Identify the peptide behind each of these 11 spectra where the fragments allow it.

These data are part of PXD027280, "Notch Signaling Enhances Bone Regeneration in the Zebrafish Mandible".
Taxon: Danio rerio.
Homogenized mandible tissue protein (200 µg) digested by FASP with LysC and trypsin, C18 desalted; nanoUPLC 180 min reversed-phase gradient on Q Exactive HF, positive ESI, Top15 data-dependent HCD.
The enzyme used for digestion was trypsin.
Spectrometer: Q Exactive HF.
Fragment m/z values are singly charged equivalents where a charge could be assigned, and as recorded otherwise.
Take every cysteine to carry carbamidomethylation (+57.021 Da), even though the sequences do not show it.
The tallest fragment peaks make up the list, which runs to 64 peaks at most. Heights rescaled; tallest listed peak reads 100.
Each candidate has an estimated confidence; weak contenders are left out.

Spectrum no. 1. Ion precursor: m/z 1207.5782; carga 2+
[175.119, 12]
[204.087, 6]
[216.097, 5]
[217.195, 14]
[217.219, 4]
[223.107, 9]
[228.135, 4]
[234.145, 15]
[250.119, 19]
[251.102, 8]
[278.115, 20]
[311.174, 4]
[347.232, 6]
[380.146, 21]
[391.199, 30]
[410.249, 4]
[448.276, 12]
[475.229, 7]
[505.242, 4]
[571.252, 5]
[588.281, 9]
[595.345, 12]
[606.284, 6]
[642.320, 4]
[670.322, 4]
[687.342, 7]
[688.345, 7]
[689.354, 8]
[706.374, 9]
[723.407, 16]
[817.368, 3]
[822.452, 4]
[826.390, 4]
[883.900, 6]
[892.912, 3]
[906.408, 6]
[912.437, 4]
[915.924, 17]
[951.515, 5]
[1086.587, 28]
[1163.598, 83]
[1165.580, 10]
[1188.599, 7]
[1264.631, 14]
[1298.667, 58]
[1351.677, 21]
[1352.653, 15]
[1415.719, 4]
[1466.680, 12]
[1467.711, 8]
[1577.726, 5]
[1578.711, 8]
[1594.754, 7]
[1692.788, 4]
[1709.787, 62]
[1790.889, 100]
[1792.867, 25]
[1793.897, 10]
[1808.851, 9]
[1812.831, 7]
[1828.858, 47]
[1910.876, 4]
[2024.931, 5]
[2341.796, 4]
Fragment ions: 234.15 -> y2, 347.23 -> y3, 448.28 -> y4, 595.35 -> y5, 723.41 -> y6, 951.52 -> y8, 1163.60 -> y10, 1264.63 -> y11, 1351.68 -> y12, 1466.68 -> y13, 1594.75 -> y14, 1709.79 -> y15, 1808.85 -> y16, 278.12 -> b2, 391.20 -> b3, 505.24 -> b4, 606.28 -> b5, 706.37 -> y6-NH3, 1577.73 -> y14-NH3, 588.28 -> b5-H2O, 687.34 -> b6-H2O, 250.12 -> a2, 216.10 -> int NT, 228.14 -> int LN
Possible sequences: {"NYLNTVDQDSTPDEVQFTISK": "90%"}

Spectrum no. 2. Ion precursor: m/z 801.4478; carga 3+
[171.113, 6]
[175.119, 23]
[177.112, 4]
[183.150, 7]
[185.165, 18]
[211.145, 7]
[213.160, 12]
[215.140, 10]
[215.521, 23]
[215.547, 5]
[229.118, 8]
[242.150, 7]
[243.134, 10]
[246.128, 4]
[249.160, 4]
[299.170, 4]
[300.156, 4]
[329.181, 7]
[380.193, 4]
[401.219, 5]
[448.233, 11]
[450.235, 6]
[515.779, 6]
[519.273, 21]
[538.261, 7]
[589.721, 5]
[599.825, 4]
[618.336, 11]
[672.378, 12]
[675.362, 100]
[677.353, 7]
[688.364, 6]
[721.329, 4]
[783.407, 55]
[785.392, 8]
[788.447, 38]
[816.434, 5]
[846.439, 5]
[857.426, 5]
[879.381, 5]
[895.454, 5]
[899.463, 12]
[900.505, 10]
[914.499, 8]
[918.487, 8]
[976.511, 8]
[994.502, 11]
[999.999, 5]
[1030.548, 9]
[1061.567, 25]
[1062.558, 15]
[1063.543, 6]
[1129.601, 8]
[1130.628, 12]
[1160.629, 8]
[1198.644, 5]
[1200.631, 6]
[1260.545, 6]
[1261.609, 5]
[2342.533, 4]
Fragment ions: 175.12 -> y1, 448.23 -> y3, 519.27 -> y4, 618.34 -> y5, 675.36 -> y6, 788.45 -> y7, 1061.57 -> y9, 1160.63 -> y10, 213.16 -> b2, 900.51 -> b8, 185.17 -> a2, 171.11 -> int LG, 183.15 -> int PL-CO, 211.15 -> int PL, 329.18 -> int LSQ, 688.36 -> int PLSQYV
Possible sequences: {"LVPLSQYVGTALVCLLGVACLR": "90%"}

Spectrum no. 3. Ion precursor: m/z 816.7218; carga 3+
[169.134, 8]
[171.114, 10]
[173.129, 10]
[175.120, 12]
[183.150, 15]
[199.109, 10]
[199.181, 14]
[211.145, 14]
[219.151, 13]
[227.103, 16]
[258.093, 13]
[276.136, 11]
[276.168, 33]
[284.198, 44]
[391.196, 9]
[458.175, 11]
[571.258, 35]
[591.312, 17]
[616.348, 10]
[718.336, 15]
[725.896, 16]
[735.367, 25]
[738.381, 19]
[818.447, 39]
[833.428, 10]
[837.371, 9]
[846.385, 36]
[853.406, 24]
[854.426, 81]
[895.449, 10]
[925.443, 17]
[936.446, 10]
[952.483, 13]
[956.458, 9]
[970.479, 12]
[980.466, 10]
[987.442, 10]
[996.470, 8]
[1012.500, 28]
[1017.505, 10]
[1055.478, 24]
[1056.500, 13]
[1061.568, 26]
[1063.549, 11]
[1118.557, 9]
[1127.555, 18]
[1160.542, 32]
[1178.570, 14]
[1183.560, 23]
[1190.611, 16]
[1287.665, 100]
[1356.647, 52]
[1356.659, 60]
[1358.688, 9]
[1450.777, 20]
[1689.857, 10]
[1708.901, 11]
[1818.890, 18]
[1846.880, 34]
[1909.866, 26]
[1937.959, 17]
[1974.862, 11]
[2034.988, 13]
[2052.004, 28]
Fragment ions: 175.12 -> y1, 276.17 -> y2, 391.20 -> y3, 591.31 -> y5, 738.38 -> y6, 853.41 -> y7, 1055.48 -> y9, 1017.51 -> b10, 1118.56 -> b11, 219.15 -> a2
Possible sequences: {"VFGTGLQEGQTFQMADFTVDTR": "90%"}

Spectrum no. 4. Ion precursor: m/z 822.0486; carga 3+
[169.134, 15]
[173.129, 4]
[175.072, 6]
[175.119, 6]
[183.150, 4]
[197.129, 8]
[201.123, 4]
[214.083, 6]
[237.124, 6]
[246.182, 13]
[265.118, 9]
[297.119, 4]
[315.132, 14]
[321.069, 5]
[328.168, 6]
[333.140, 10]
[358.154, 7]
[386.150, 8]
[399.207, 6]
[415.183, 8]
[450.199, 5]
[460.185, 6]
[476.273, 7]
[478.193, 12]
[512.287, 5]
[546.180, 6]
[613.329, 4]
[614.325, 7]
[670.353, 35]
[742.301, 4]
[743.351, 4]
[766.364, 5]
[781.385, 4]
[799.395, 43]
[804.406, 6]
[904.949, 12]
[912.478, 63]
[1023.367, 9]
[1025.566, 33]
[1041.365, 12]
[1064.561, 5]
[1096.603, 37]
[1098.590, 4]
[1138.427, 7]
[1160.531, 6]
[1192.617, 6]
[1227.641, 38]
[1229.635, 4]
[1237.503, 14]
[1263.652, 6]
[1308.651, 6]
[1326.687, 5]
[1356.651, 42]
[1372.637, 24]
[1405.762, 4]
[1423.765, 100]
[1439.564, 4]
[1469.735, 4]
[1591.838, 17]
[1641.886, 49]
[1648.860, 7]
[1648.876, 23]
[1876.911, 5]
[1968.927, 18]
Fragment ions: 246.18 -> y2, 476.27 -> y4, 613.33 -> y5, 670.35 -> y6, 799.40 -> y7, 912.48 -> y8, 1025.57 -> y9, 1096.60 -> y10, 1227.64 -> y11, 614.33 -> y11++, 1423.77 -> y13, 1591.84 -> y15, 1648.88 -> y16, 904.95 -> y17++, 1968.93 -> y18, 175.07 -> b2, 333.14 -> b4, 1041.37 -> b10, 1138.43 -> b11, 1237.50 -> b12, 1439.56 -> b14, 781.39 -> y7-H2O, 1405.76 -> y13-H2O, 214.08 -> b3-H2O, 315.13 -> b4-H2O, 478.19 -> b5-H2O, 1023.37 -> b10-H2O, 169.13 -> int PV-CO, 197.13 -> int PV, 237.12 -> int TY-CO, 265.12 -> int TY, 321.07 -> int CC, 328.17 -> int PVM, 386.15 -> int CGPA, 399.21 -> int APVM, 512.29 -> int PVMAI
Possible sequences: {"SSGTYCCGPAPVMAILEGHTEVK": "99%"}

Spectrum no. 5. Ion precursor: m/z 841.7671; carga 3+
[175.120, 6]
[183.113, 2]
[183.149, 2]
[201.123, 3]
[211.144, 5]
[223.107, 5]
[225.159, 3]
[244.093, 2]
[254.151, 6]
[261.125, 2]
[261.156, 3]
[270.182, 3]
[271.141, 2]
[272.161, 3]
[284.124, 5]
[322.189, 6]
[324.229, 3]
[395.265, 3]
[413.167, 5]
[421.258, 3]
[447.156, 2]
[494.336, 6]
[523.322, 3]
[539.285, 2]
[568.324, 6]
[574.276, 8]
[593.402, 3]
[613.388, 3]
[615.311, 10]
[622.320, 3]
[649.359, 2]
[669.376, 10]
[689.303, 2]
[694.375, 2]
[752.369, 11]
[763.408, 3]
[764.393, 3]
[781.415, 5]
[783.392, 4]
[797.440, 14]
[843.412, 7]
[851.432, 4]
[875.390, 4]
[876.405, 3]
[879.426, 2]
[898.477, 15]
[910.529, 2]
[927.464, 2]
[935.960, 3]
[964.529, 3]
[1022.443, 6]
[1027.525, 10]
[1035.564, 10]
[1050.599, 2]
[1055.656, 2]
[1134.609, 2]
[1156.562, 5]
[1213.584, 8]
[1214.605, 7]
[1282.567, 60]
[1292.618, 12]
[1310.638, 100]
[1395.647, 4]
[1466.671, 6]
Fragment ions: 175.12 -> y1, 322.19 -> y2, 421.26 -> y3, 568.32 -> y4, 669.38 -> y5, 797.44 -> y6, 898.48 -> y7, 1027.53 -> y8, 1156.56 -> y9, 1213.58 -> y10, 1310.64 -> y11, 270.18 -> b3, 593.40 -> b6, 1050.60 -> b11, 1292.62 -> y11-H2O, 183.15 -> int PL-CO, 211.14 -> int PL, 261.13 -> int YP, 284.12 -> int PGE, 324.23 -> int PLI, 395.27 -> int PLIA, 413.17 -> int PGEE, 523.32 -> int PLIAQ
Possible sequences: {"VAVPLIAQGNSYPGEETQTFVFR": "99%"}

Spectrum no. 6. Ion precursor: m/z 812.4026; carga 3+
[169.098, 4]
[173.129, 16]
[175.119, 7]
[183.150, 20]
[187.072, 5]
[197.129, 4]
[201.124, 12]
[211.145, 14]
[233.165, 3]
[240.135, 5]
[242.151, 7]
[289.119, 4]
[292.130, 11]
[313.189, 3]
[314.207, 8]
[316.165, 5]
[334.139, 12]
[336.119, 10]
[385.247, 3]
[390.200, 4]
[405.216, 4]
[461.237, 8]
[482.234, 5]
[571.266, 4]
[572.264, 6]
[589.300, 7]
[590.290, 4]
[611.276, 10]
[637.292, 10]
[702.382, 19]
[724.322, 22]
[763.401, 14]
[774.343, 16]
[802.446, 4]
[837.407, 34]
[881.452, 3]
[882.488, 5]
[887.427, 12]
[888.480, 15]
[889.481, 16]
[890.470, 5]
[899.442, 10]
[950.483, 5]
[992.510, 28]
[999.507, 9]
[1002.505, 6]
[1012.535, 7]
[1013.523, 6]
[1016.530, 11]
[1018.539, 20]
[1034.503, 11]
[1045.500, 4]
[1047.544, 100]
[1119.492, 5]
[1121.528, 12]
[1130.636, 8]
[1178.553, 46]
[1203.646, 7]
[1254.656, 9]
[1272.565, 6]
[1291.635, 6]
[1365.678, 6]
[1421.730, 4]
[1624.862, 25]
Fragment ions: 175.12 -> y1, 637.29 -> y6, 724.32 -> y7, 837.41 -> y8, 950.48 -> y9, 1047.54 -> y10, 1203.65 -> y12, 336.12 -> b3, 1119.49 -> b9, 1272.57 -> b11-NH3, 314.21 -> int ILS, 405.22 -> int YIQ
Possible sequences: {"DGYIQNWNQLGVPILSSSNSSR": "90%"}

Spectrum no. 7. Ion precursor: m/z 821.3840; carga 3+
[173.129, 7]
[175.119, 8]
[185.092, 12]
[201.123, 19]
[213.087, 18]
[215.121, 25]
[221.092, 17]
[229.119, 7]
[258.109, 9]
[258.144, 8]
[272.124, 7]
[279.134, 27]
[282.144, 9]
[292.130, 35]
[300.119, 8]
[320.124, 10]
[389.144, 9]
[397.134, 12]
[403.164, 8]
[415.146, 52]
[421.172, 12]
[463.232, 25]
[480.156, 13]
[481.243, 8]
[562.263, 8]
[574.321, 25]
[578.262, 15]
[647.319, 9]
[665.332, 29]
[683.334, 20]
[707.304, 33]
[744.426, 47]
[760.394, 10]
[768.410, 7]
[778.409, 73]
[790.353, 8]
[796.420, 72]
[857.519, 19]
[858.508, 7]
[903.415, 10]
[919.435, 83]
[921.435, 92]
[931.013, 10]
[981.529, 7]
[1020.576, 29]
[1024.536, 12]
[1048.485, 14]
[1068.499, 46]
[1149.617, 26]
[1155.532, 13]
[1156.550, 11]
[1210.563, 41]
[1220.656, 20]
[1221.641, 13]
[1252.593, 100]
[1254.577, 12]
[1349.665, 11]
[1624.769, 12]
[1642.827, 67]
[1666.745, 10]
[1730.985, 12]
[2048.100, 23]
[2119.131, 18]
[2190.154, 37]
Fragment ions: 463.23 -> y4, 578.26 -> y5, 707.30 -> y6, 921.44 -> y8, 1068.50 -> y9, 1155.53 -> y10, 1252.59 -> y11, 1666.75 -> y15, 481.24 -> b4, 683.33 -> b6, 796.42 -> b7, 1210.56 -> b11, 258.14 -> y2-NH3, 903.42 -> y8-H2O, 665.33 -> b6-H2O, 778.41 -> b7-H2O, 1624.77 -> b15-H2O, 185.09 -> int PS, 213.09 -> int PD, 300.12 -> int PDS, 415.15 -> int PDSD
Possible sequences: {"LTHETTLPDSDPSFTLEDMGQK": "90%"}

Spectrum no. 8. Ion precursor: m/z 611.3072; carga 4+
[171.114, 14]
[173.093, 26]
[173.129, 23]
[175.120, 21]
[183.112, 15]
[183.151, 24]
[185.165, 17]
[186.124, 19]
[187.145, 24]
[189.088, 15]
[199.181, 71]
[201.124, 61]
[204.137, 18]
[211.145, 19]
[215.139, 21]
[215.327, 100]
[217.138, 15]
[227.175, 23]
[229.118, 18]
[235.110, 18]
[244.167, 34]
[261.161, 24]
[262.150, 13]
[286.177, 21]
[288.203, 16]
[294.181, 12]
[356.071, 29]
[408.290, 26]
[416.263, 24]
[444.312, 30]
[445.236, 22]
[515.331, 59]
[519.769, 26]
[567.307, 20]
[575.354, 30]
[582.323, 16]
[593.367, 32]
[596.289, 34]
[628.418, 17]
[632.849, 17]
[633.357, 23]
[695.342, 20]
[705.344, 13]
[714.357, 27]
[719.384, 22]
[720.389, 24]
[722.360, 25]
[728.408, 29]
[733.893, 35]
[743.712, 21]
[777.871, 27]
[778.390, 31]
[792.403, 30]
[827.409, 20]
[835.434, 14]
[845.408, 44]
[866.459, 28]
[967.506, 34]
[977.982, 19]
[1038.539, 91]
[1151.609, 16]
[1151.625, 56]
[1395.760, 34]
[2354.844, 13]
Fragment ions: 204.14 -> y2, 582.32 -> y5, 719.38 -> y6, 866.46 -> y7, 967.51 -> y8, 1038.54 -> y9, 519.77 -> y9++, 1151.63 -> y10, 632.85 -> y11++, 1395.76 -> y12, 733.89 -> y13++, 714.36 -> y19+++, 845.41 -> b8, 186.12 -> y2-H2O, 567.31 -> y10-H2O++, 286.18 -> int IAT
Possible sequences: {"[Acetyl]-ATSDTQKAMAMLIATFHKYSGK": "70%", "ATSDTQK[Acetyl]AMAMLIATFHKYSGK": "25%"}

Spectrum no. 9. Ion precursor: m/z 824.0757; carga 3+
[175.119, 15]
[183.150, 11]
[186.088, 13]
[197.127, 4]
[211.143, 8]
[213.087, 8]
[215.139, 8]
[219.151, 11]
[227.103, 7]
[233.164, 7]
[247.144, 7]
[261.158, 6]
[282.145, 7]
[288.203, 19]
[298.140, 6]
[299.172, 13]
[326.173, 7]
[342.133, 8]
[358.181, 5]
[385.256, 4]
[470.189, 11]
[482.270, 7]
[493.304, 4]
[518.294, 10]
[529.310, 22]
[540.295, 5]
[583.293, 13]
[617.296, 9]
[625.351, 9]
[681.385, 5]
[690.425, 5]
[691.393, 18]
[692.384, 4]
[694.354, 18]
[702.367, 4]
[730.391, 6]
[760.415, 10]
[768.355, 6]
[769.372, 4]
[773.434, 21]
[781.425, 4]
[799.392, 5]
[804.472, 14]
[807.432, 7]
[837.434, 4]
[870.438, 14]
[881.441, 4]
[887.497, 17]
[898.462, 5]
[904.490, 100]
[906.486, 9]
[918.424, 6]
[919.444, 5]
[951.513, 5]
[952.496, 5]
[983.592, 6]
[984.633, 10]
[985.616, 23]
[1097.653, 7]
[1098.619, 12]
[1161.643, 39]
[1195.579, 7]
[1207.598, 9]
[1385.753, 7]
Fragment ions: 175.12 -> y1, 288.20 -> y2, 694.35 -> y6, 807.43 -> y7, 904.49 -> y8, 918.42 -> b9, 470.19 -> b5-H2O, 617.30 -> int PLGSFD
Possible sequences: {"LDDSGYPGLLSDFSVPLGSFDLR": "90%"}

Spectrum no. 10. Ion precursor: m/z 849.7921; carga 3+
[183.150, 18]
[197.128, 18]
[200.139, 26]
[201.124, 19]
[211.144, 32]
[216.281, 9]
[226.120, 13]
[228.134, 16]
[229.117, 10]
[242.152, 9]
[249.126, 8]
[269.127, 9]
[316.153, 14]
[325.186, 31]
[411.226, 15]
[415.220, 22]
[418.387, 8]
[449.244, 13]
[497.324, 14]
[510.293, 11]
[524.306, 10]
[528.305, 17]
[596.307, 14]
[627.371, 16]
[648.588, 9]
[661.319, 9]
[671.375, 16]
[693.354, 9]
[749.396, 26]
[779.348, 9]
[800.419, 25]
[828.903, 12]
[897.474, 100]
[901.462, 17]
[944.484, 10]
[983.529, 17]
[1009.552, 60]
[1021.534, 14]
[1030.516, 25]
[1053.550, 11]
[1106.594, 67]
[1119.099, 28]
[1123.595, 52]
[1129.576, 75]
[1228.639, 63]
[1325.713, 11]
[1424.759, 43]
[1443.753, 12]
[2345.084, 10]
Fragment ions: 411.23 -> y3, 524.31 -> y4, 671.38 -> y5, 800.42 -> y6, 901.46 -> y7, 1030.52 -> y8, 1129.58 -> y9, 1228.64 -> y10, 1424.76 -> y12, 201.12 -> b2, 316.15 -> b3, 415.22 -> b4, 528.31 -> b5, 627.37 -> b6, 1009.55 -> b10, 1123.60 -> b11, 510.29 -> b5-H2O, 1106.59 -> b11-NH3, 183.15 -> int PI-CO, 197.13 -> int PV, 200.14 -> int IN-CO, 211.14 -> int PI, 228.13 -> int IN, 229.12 -> int VE, 325.19 -> int PIN
Possible sequences: {"LSDVLVGDPINPVVVETEFLTYK": "99%"}

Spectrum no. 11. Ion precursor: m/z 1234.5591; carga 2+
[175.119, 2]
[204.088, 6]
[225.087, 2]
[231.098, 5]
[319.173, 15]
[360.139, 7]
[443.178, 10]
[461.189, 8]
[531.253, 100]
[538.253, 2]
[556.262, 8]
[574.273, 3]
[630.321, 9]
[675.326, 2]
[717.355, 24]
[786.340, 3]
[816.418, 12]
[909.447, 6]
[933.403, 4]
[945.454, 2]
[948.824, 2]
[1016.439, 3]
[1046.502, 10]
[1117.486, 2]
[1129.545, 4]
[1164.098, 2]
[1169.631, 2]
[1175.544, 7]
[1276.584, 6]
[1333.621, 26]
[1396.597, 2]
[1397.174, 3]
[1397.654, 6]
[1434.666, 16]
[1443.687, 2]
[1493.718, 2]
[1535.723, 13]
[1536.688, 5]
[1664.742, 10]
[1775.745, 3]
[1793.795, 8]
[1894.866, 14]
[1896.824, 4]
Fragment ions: 175.12 -> y1, 319.17 -> y3, 531.25 -> y5, 630.32 -> y6, 717.36 -> y7, 816.42 -> y8, 945.45 -> y9, 1046.50 -> y10, 1175.54 -> y11, 1276.58 -> y12, 1333.62 -> y13, 1434.67 -> y14, 1535.72 -> y15, 1664.74 -> y16, 1793.80 -> y17, 1894.87 -> y18, 231.10 -> b2, 360.14 -> b3, 461.19 -> b4, 574.27 -> b5, 675.33 -> b6, 933.40 -> b8, 443.18 -> b4-H2O, 556.26 -> b5-H2O, 786.34 -> b7-H2O, 1016.44 -> b9-H2O, 1117.49 -> b10-H2O
Possible sequences: {"TEETITEETTGTETEVSVPDSGR": "99%"}